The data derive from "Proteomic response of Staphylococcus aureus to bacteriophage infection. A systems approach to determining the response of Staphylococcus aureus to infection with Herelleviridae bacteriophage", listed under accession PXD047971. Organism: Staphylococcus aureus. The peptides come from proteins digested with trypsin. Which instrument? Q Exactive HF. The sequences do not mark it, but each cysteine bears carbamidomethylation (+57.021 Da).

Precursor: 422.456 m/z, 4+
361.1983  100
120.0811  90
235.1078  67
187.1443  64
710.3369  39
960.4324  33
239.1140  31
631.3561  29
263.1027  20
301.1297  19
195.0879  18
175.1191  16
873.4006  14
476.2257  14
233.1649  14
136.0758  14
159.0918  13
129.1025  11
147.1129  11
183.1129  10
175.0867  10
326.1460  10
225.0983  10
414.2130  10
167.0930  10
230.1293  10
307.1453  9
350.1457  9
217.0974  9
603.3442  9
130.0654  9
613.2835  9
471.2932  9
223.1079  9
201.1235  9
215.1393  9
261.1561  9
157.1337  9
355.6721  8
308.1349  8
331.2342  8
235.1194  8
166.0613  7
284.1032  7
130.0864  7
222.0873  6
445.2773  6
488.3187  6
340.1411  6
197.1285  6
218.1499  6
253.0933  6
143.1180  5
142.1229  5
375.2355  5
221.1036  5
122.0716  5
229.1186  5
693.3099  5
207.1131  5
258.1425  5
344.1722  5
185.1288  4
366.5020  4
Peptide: LDFITHSYPHDWR, high, 99%
Mods: none | Formula: C79H107N21O21 | Calculated mass: 1685.7950 Da | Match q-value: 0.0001 | Neutral mass: 1685.795 Da | Residues whose order the peaks leave open: L1-D2, F3-T5
Annotation: 120.0811 -> imm. F, 136.0758 -> imm. Y, 159.0918 -> imm. W, 175.1191 -> y1, 187.1443 -> internal IT-CO, 197.1285 -> internal IT-H2O, 201.1235 -> a2, 215.1393 -> internal IT, 221.1036 -> internal TH-H2O, 225.0983 -> internal HS, 229.1186 -> b2, 235.1078 -> internal DF-CO, 235.1194 -> internal PH, 239.1140 -> internal TH, 253.0933 -> internal HD, 263.1027 -> internal DF, 307.1453 -> y4++, 308.1349 -> internal THS-H2O, 326.1460 -> internal THS, 344.1722 -> y2-NH3, 350.1457 -> internal PHD, 355.6721 -> y5++, 361.1983 -> y2, 366.5020 -> y8+++, 476.2257 -> y3, 613.2835 -> y4, 693.3099 -> y5-NH3, 710.3369 -> y5, 873.4006 -> y6, 960.4324 -> y7